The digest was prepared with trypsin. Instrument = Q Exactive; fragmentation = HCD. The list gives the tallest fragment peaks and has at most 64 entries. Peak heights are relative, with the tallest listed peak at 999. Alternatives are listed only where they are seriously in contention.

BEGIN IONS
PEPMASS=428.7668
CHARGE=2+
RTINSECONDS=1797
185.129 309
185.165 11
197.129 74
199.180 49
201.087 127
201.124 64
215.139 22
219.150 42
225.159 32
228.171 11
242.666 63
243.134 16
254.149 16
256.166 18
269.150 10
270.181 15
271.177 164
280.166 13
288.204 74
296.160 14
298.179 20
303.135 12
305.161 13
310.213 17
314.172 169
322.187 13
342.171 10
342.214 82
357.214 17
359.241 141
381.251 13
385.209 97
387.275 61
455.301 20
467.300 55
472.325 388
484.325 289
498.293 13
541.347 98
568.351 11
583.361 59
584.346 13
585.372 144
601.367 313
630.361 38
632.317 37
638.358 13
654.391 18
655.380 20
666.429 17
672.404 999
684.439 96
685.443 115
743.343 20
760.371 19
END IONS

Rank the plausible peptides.
ALAELAIR
Confidence: almost certain, 99%

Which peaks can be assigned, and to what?
288.204	y2
359.241	y3
472.325	y4
601.367	y5
672.404	y6
185.129	b2
256.166	b3
385.209	b4
498.293	b5
271.177	y2-NH3
342.214	y3-NH3
455.301	y4-NH3
583.361	y5-H2O
584.346	y5-NH3
654.391	y6-H2O
655.380	y6-NH3
228.171	a3
357.214	a4
201.087	internal-AE
215.139	internal-EL-CO
243.134	internal-EL
296.160	internal-LAE-H2O
314.172	internal-LAE

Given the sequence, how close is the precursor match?
Since the calculated m/z is 428.7662, the error works out to +1.5 ppm.

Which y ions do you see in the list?
y2, y3, y4, y5 and y6.

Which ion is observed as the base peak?
mz=672.404; ion=y6; description=the last 6 residues (AELAIR), charge 1+